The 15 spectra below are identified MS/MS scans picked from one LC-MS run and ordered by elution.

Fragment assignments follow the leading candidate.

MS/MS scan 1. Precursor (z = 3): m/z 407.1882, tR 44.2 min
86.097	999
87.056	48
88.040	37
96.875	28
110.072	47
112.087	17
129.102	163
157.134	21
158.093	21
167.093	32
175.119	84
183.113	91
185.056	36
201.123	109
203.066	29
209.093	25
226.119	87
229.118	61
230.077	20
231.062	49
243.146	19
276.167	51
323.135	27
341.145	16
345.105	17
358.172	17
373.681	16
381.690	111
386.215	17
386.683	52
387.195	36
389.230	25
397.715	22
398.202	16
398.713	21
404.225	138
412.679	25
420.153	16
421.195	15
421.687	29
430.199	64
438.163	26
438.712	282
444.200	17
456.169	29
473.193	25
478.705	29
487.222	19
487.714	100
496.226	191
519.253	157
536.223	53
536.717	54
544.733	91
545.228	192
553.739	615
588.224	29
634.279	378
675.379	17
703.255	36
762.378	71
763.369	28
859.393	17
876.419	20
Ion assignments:
- imm. L/I, 86.097
- imm. N, 87.056
- imm. D, 88.040
- imm. R-NH3, 112.087
- y_1-NH3, 158.093
- y_1, 175.119
- a_2, 201.123
- int. DD-CO, 203.066
- b_2, 229.118
- int. DN, 230.077
- int. DD, 231.062
- int. NK, 243.146
- y_2, 276.167
- int. DDN, 345.105
- int. DNK, 358.172
- y_6²⁺, 381.690
- y_3-H2O, 386.215
- y_3-NH3, 387.195
- y_3, 404.225
- y_7-NH3²⁺, 430.199
- y_7²⁺, 438.712
- y_8-H2O²⁺, 487.222
- y_8-NH3²⁺, 487.714
- y_8²⁺, 496.226
- y_4, 519.253
- y_9-H2O²⁺, 544.733
- y_9-NH3²⁺, 545.228
- y_9²⁺, 553.739
- y_5, 634.279
- y_6, 762.378
- y_7-NH3, 859.393
- y_7, 876.419
Best match: LDDNKDDQTR
Probability: 0.90
Share of listed intensity explained: 78%
Order not fixed by the main ion series: none

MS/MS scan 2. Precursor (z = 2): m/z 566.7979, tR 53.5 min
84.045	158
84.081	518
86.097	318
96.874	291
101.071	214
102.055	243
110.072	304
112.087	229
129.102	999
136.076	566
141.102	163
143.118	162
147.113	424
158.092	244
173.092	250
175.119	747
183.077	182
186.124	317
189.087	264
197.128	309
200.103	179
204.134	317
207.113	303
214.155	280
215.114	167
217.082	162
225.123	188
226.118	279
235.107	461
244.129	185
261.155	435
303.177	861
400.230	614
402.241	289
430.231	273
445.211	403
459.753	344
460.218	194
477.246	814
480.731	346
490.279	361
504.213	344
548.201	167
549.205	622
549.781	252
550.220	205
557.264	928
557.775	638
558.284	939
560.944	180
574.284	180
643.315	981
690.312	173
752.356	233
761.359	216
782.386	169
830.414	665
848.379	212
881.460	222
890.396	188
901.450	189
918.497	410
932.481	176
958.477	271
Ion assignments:
- imm. E-H2O, 84.045
- imm. E, 102.055
- imm. R-NH3, 112.087
- imm. Y, 136.076
- y_1-NH3, 158.092
- y_1, 175.119
- a_2, 207.113
- y_2-NH3, 215.114
- b_2, 235.107
- y_3, 303.177
- b_4, 490.279
- precursor-NH3²⁺, 558.284
- y_6, 643.315
- y_7-NH3, 782.386
- b_7, 830.414
- y_8-NH3, 881.460
- b_8, 901.450
- b_9, 958.477
Best match: YAVRPNEAGR
Probability: 0.98
Share of listed intensity explained: 34%
Order not fixed by the main ion series: Y1-A2, V3-R4, P5-E7

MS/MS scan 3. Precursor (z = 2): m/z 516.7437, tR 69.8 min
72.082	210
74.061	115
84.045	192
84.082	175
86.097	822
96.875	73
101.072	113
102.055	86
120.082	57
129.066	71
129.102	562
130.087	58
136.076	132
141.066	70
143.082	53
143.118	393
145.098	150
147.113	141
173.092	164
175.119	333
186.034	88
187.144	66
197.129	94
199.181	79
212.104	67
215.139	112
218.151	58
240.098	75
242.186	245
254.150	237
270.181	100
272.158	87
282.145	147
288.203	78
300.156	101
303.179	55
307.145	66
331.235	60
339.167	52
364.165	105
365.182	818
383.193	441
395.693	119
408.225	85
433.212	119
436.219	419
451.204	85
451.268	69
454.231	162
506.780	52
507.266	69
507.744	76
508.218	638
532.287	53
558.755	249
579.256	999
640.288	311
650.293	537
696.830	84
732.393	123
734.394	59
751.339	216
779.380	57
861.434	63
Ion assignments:
- imm. T, 74.061
- a_1, 84.045
- imm. K-NH3, 84.082
- imm. L/I, 86.097
- imm. Q, 101.072
- int. AG, 129.066
- y_1-H2O, 129.102
- y_1-NH3, 130.087
- a_2, 141.066
- int. AA, 143.082
- int. TA-CO, 145.098
- y_1, 147.113
- int. TA, 173.092
- int. IT-CO, 187.144
- int. IT-H2O, 197.129
- int. IT, 215.139
- a_3, 254.150
- b_3, 282.145
- y_2, 307.145
- y_3, 364.165
- b_4-H2O, 365.182
- b_4, 383.193
- b_5-H2O, 436.219
- b_5, 454.231
- y_5, 508.218
- y_6, 579.256
- y_7, 650.293
- y_8, 751.339
Best match: [-17.0265]-QGITAAGSGC[+57.0215]K
Probability: 0.99
Share of listed intensity explained: 65%
Order not fixed by the main ion series: Q1-I3, G7-S8

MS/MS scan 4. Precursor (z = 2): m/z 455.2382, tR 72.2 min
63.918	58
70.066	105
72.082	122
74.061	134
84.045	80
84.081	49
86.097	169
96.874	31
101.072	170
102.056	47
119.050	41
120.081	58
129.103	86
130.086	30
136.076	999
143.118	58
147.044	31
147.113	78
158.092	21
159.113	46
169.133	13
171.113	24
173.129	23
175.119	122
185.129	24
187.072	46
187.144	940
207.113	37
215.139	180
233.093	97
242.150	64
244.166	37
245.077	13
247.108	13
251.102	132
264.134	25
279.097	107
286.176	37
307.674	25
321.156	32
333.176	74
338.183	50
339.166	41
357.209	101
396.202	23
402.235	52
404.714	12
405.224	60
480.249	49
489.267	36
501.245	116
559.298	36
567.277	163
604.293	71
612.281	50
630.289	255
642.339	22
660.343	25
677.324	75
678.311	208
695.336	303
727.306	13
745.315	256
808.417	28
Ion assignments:
- a_1, 74.061
- imm. E-H2O, 84.045
- imm. K-NH3, 84.081
- imm. L/I, 86.097
- imm. Q, 101.072
- imm. E, 102.056
- imm. F, 120.081
- y_1-H2O, 129.103
- y_1-NH3, 130.086
- y_1, 147.113
- a_2, 187.144
- b_2, 215.139
- y_3, 333.176
- y_6-H2O²⁺, 339.166
- y_7-NH3²⁺, 396.202
- y_7²⁺, 404.714
- y_4, 480.249
- y_5, 567.277
- y_6-H2O, 677.324
- y_6-NH3, 678.311
- y_6, 695.336
- y_7, 808.417
Best match: TLQSFGEK
Probability: 0.99
Share of listed intensity explained: 46%
Order not fixed by the main ion series: G6-E7

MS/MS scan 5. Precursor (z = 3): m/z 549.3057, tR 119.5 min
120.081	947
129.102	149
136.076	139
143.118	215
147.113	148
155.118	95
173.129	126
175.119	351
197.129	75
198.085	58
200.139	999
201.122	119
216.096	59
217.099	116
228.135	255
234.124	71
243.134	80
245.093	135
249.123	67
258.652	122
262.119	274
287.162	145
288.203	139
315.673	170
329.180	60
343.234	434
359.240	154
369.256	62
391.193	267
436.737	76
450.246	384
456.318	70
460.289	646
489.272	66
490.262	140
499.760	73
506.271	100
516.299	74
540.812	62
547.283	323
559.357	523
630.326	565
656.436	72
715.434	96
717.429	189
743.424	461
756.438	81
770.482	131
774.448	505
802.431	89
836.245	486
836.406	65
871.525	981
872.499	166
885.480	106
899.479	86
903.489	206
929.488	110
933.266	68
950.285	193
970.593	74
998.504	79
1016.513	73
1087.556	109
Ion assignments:
- b_2-NH3²⁺, 120.081
- int. VT-CO, 173.129
- y_1, 175.119
- int. GSA-H2O, 198.085
- int. VT, 201.122
- int. GSA, 216.096
- int. GGL, 228.135
- int. LE, 243.134
- b_4²⁺, 258.652
- b_5²⁺, 287.162
- y_2, 288.203
- b_6²⁺, 315.673
- y_3, 359.240
- b_8²⁺, 436.737
- y_4, 460.289
- b_10-H2O²⁺, 499.760
- b_4, 516.299
- y_5, 559.357
- y_13-H2O²⁺, 630.326
- a_7, 715.434
- y_7, 717.429
- b_7, 743.424
- y_8-H2O, 756.438
- y_8, 774.448
- y_9-H2O, 885.480
- y_9, 903.489
- b_9, 929.488
- b_10-H2O, 998.504
- b_10, 1016.513
- b_11, 1087.556
Best match: RVLM[+15.9949]GGLEGSAVTAIR
Probability: 0.99
Share of listed intensity explained: 49%
Order not fixed by the main ion series: R1-M4

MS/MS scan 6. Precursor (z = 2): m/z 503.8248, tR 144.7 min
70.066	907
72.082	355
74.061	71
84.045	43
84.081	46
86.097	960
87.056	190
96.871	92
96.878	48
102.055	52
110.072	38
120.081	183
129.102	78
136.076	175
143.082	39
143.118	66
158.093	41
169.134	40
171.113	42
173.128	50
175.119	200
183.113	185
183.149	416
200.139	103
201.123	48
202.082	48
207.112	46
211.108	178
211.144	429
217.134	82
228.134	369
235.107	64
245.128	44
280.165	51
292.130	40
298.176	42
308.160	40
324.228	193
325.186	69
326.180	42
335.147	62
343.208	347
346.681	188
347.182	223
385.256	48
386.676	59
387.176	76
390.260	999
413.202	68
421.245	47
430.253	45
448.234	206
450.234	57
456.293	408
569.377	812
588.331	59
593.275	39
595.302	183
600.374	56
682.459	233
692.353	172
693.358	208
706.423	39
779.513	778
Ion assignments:
- imm. P, 70.066
- imm. L/I, 86.097
- imm. N, 87.056
- y_1-NH3, 158.093
- y_1, 175.119
- int. PL-CO, 183.149
- a_2, 200.139
- b_2-NH3, 211.108
- int. PL, 211.144
- b_2, 228.134
- b_3-NH3, 308.160
- int. PLL, 324.228
- b_3, 325.186
- y_3-NH3, 326.180
- y_3, 343.208
- y_7²⁺, 390.260
- b_4-NH3, 421.245
- y_4, 456.293
- y_5, 569.377
- y_6, 682.459
- y_7, 779.513
Best match: LNPLLLPAR
Probability: 0.99
Share of listed intensity explained: 67%
Order not fixed by the main ion series: L1-N2, P7-A8
Likely co-fragmented peptide: VPTVDTSNPFIC[+57.0215]R, 3+, precursor 502.59. Ions: b_3 298.176, y_2 335.147, y_3 448.234, y_4 595.302, y_5 692.353

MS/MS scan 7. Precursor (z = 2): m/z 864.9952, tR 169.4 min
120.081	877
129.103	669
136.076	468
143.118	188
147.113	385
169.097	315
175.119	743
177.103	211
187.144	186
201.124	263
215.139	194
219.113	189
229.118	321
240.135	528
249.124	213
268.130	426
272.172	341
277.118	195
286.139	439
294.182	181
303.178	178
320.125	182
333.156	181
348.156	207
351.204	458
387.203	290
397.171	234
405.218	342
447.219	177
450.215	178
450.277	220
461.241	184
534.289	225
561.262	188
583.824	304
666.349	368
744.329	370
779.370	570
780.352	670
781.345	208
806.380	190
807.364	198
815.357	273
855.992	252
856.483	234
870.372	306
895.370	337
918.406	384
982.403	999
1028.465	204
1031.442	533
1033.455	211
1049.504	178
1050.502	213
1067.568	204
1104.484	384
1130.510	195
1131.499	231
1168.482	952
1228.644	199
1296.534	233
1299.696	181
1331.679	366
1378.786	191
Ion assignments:
- imm. F, 120.081
- y_1-H2O, 129.103
- y_1, 147.113
- y_2, 294.182
- y_3, 351.204
- y_4, 450.277
- b_10²⁺, 534.289
- b_11²⁺, 583.824
- precursor-H2O²⁺, 855.992
- precursor-NH3²⁺, 856.483
- b_10, 1067.568
- b_13, 1378.786
Best match: RPFVVAPDGQVLVGFK
Probability: 0.90
Share of listed intensity explained: 20%
Order not fixed by the main ion series: R1-Q10

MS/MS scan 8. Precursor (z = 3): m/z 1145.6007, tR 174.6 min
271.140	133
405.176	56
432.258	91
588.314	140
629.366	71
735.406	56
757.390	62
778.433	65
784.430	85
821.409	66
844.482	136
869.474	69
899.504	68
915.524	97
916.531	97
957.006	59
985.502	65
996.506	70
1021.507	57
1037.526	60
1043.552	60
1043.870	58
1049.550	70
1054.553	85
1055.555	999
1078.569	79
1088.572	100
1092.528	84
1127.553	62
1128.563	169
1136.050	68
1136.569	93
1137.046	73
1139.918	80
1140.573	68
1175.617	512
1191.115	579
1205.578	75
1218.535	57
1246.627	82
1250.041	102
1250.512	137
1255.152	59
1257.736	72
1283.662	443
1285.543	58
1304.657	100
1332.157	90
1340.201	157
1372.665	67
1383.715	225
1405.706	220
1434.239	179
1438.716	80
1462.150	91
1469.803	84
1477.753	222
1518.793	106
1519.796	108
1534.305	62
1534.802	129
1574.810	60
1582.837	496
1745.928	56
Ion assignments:
- b_3, 271.140
- y_4, 432.258
- y_11²⁺, 629.366
- y_13²⁺, 735.406
- b_9, 869.474
- y_17²⁺, 957.006
- y_18²⁺, 1021.507
- b_11-NH3, 1037.526
- b_11, 1054.553
- y_29³⁺, 1055.555
- y_30³⁺, 1088.572
- precursor-NH3³⁺, 1139.918
- y_21²⁺, 1191.115
- y_22-NH3²⁺, 1246.627
- y_22²⁺, 1255.152
- y_11, 1257.736
- y_23²⁺, 1283.662
- y_24²⁺, 1340.201
- y_25²⁺, 1383.715
- y_26²⁺, 1434.239
- y_13, 1469.803
- y_27²⁺, 1477.753
- y_28²⁺, 1534.305
- y_28²⁺ 13C, 1534.802
- y_29²⁺, 1582.837
Best match: GNVPLSTSLGQPELEGEEKPDLKQEVLDVASR
Probability: 0.90
Share of listed intensity explained: 55%
Order not fixed by the main ion series: G1-N2, P12-L14, G16-K19, P20-D21, L22-D28, V29-R32

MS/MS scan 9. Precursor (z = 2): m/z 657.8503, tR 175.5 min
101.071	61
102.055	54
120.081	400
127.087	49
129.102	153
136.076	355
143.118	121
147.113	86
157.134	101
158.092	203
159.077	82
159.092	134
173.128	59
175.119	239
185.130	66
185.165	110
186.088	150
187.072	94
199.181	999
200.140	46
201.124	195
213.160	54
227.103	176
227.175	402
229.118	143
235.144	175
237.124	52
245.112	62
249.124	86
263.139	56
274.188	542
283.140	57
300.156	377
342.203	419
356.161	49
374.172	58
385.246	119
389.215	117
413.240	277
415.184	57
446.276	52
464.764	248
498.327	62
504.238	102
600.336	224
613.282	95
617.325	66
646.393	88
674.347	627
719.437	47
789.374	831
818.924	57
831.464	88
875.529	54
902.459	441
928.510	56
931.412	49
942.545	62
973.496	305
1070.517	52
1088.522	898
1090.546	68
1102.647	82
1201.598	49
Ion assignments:
- int. AL-CO, 157.134
- y_1-NH3, 158.092
- int. DA-CO, 159.077
- y_1, 175.119
- int. AL, 185.130
- int. DA, 187.072
- a_2, 199.181
- int. LD-CO, 201.124
- b_2, 227.175
- int. LD, 229.118
- y_2, 274.188
- int. LDA, 300.156
- b_3, 342.203
- a_4, 385.246
- y_3, 389.215
- b_4, 413.240
- int. DALD, 415.184
- y_4, 504.238
- y_5, 617.325
- y_6, 674.347
- y_7, 789.374
- y_8, 902.459
- y_9, 973.496
- y_10-H2O, 1070.517
- y_10, 1088.522
- y_11, 1201.598
Best match: LLDALDGLDDVR
Probability: 0.99
Share of listed intensity explained: 66%
Order not fixed by the main ion series: none

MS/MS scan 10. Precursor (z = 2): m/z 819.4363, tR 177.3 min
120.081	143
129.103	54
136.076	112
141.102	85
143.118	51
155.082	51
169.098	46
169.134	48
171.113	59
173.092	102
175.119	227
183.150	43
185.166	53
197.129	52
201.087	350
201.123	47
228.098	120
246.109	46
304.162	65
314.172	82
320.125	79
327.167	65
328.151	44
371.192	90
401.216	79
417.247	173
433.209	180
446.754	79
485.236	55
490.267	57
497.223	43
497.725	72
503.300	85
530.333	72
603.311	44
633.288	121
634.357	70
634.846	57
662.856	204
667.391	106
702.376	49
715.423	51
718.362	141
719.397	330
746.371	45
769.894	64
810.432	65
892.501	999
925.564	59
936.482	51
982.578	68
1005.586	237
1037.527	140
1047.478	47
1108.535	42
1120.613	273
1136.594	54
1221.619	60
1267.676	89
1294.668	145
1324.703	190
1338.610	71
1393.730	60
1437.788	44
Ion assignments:
- imm. F, 120.081
- int. LG-CO, 143.118
- int. LG, 171.113
- a_2, 173.092
- y_1, 175.119
- b_2, 201.087
- y_2, 304.162
- b_3, 314.172
- int. GFD, 320.125
- b_4, 371.192
- y_3, 417.247
- int. LGFD, 433.209
- y_7²⁺, 446.754
- y_8²⁺, 503.300
- y_4, 530.333
- b_6, 633.288
- y_11²⁺, 662.856
- y_5, 667.391
- y_12²⁺, 719.397
- b_7, 746.371
- precursor-H2O²⁺, 810.432
- y_7, 892.501
- y_8, 1005.586
- b_10, 1108.535
- y_9, 1120.613
- b_11, 1221.619
- y_10, 1267.676
- y_11, 1324.703
- y_12, 1437.788
Best match: AELGFDLPQHILER
Probability: 0.99
Share of listed intensity explained: 66%
Order not fixed by the main ion series: A1-E2, P8-Q9

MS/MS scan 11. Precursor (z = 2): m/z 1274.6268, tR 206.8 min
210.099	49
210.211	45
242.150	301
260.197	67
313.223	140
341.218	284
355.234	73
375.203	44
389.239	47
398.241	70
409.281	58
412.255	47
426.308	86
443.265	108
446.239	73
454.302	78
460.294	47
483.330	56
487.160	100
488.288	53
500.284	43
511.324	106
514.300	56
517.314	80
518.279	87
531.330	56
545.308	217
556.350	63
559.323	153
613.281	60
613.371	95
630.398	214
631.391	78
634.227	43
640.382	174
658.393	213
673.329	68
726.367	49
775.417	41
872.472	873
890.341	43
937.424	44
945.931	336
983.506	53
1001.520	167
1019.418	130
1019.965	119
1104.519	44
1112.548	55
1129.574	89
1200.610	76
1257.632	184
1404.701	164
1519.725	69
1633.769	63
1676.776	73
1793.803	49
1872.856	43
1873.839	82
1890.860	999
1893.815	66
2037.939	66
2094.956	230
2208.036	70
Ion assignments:
- b_3, 242.150
- y_2, 260.197
- a_4, 313.223
- b_4, 341.218
- y_3, 389.239
- a_5, 426.308
- b_5, 454.302
- a_6, 483.330
- int. PC[+57.0215]ND, 487.160
- b_6, 511.324
- y_4, 518.279
- int. PGSLEE, 613.281
- a_7, 630.398
- int. PC[+57.0215]NDF, 634.227
- b_7-H2O, 640.382
- b_7, 658.393
- y_7, 775.417
- y_8, 872.472
- y_17-NH3²⁺, 937.424
- y_17²⁺, 945.931
- y_9-H2O, 983.506
- y_9, 1001.520
- y_20²⁺, 1104.519
- y_10-NH3, 1112.548
- y_10, 1129.574
- y_11, 1200.610
- y_12, 1257.632
- y_13, 1404.701
- y_14, 1519.725
- y_15, 1633.769
- b_16, 1676.776
- y_16, 1793.803
- y_17-H2O, 1872.856
- y_17-NH3, 1873.839
- y_17, 1890.860
- y_18, 2037.939
- y_19, 2094.956
- y_20, 2208.036
Best match: GLAVLGFPC[+57.0215]NDFGAQEPGSLEEIK
Probability: 0.99
Share of listed intensity explained: 75%
Order not fixed by the main ion series: G1-A3, G18-L20, I23-K24

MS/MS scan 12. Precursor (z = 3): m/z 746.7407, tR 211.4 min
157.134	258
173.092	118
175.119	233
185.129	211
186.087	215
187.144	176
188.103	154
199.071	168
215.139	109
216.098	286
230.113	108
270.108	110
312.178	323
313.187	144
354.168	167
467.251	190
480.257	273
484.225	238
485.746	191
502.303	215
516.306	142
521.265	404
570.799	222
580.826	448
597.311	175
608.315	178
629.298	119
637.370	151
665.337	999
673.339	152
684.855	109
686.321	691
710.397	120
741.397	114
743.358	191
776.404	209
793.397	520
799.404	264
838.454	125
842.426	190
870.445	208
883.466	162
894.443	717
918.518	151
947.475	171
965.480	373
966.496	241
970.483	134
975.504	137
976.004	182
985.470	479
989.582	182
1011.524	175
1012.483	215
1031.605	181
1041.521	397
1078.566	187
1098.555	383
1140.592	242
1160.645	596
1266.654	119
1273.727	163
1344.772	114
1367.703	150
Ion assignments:
- a_2, 157.134
- int. AT, 173.092
- y_1, 175.119
- b_2, 185.129
- int. QG, 186.087
- int. TQ, 230.113
- b_3, 313.187
- y_4, 480.257
- b_9²⁺, 516.306
- b_10²⁺, 580.826
- y_5, 608.315
- b_11²⁺, 637.370
- y_6, 665.337
- y_7, 793.397
- y_8, 894.443
- b_8, 918.518
- y_9-H2O, 947.475
- y_9, 965.480
- b_9, 1031.605
- y_10, 1078.566
- b_10, 1160.645
- b_11, 1273.727
- b_12, 1344.772
Best match: ALQQVLHQLELATQGQGFTR
Probability: 0.99
Share of listed intensity explained: 43%
Order not fixed by the main ion series: A1-L2, Q4-Q8, G17-T19
Likely co-fragmented peptide: KADIDAEVQAVIDAIGSSHGGGK, 3+, precursor 746.72. Ions: y_7 629.298, y_8 686.321, b_7 743.358, y_9 799.404, b_8 842.426, y_10 870.445, b_9 970.483, y_11 985.470, b_10 1041.521, y_12 1098.555, b_11 1140.592

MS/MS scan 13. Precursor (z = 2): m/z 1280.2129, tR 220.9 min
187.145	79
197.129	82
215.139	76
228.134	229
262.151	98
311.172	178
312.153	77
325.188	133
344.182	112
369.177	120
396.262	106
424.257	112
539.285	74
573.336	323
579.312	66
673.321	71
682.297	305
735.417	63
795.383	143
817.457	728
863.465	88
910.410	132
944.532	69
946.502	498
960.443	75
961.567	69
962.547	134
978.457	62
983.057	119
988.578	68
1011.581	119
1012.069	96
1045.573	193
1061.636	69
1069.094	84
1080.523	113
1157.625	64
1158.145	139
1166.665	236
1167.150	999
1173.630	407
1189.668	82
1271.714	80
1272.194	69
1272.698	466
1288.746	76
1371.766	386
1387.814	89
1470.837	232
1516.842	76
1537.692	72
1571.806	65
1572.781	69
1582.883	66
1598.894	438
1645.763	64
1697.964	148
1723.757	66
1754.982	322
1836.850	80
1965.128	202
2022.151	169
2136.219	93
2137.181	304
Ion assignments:
- int. TL-CO, 187.145
- int. PV, 197.129
- int. TL, 215.139
- b_2, 228.134
- y_2, 262.151
- int. NPV, 311.172
- b_3, 325.188
- a_4, 396.262
- b_4, 424.257
- y_5, 573.336
- y_7, 817.457
- b_10-NH3, 944.532
- y_8, 946.502
- y_18²⁺, 983.057
- y_19²⁺, 1011.581
- y_9, 1045.573
- y_22-NH3²⁺, 1158.145
- y_22²⁺, 1166.665
- y_10, 1173.630
- precursor-NH3²⁺, 1271.714
- y_11, 1272.698
- y_12, 1371.766
- y_13, 1470.837
- y_14, 1598.894
- y_15, 1697.964
- y_16, 1754.982
- y_18, 1965.128
- y_19, 2022.151
Best match: INPVNGPLGVQVVVQVEPFPTLSR
Probability: 0.90
Share of listed intensity explained: 59%
Order not fixed by the main ion series: I1-N2, P7-L8, P18-F19, P20-L22, S23-R24

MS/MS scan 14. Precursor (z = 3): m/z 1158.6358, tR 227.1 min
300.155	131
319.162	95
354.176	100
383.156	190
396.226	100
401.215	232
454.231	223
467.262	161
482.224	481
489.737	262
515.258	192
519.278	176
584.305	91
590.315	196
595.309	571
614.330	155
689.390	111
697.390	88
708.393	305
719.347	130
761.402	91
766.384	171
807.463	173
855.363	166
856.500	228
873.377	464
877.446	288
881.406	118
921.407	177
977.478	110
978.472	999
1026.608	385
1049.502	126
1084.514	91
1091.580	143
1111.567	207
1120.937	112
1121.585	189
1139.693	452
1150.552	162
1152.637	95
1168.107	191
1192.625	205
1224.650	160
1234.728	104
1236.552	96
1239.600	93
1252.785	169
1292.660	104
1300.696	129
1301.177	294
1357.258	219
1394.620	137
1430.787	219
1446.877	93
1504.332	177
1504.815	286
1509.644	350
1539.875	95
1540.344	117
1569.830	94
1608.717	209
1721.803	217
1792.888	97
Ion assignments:
- int. PNAA, 354.176
- b_4, 396.226
- b_5, 467.262
- b_6, 614.330
- b_7, 761.402
- y_9, 856.500
- y_11, 1026.608
- b_23²⁺, 1111.567
- y_35³⁺, 1120.937
- y_12, 1139.693
- precursor-H2O³⁺, 1152.637
- b_24²⁺, 1168.107
- b_25²⁺, 1224.650
- y_13, 1252.785
- b_27-H2O²⁺, 1300.696
- b_27-NH3²⁺, 1301.177
- y_29²⁺, 1357.258
- y_30²⁺, 1430.787
- y_31²⁺, 1504.332
Best match: LPNAAFFGGMGHAALLGTTSLGHIIGIGAIQGLAAR
Probability: 0.90
Share of listed intensity explained: 28%
Order not fixed by the main ion series: P2-A4, G8-H23, G26-I27, G28-R36

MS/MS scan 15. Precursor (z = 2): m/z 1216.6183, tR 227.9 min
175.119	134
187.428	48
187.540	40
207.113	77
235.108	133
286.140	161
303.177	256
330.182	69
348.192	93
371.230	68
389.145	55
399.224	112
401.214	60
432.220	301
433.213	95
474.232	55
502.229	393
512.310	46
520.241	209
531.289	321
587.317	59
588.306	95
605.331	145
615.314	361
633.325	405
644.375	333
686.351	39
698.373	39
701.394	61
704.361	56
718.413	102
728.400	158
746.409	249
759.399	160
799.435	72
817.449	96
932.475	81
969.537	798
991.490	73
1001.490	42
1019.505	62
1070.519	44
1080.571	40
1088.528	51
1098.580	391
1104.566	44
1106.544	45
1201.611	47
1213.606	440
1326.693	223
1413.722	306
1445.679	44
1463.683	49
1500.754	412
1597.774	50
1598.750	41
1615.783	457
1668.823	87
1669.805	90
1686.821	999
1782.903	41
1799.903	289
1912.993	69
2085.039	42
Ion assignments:
- y_1, 175.119
- a_2, 207.113
- b_2, 235.108
- int. LGD, 286.140
- y_2, 303.177
- b_3-H2O, 330.182
- b_3, 348.192
- int. LGDL, 399.224
- y_3, 432.220
- b_5-H2O, 502.229
- b_5, 520.241
- y_4, 531.289
- a_6, 605.331
- b_6-H2O, 615.314
- b_6, 633.325
- y_5, 644.375
- a_7, 718.413
- b_7-H2O, 728.400
- b_7, 746.409
- y_6, 759.399
- b_8-H2O, 799.435
- b_8, 817.449
- b_9, 932.475
- y_8, 969.537
- b_10-H2O, 1001.490
- b_10, 1019.505
- y_9-H2O, 1080.571
- b_11-H2O, 1088.528
- y_9, 1098.580
- b_11, 1106.544
- b_12-H2O, 1201.611
- y_10, 1213.606
- y_11, 1326.693
- y_12, 1413.722
- b_14-H2O, 1445.679
- b_14, 1463.683
- y_13, 1500.754
- y_14-H2O, 1597.774
- y_14-NH3, 1598.750
- y_14, 1615.783
- y_15-H2O, 1668.823
- y_15-NH3, 1669.805
- y_15, 1686.821
- y_16, 1799.903
- y_17, 1912.993
- y_19, 2085.039
Best match: SFLGDLIADSSLDEPLDIVEQR
Probability: 0.99
Share of listed intensity explained: 90%
Order not fixed by the main ion series: S1-F2, G4-D5, P15-L16

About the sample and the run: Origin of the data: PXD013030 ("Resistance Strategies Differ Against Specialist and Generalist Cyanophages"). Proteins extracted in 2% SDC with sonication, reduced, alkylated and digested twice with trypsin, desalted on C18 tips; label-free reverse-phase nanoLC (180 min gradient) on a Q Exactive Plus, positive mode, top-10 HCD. The sample: organism: Synechococcus; treatment: cyanophage infection. The protease here was trypsin. Method used for fragmentation: HCD.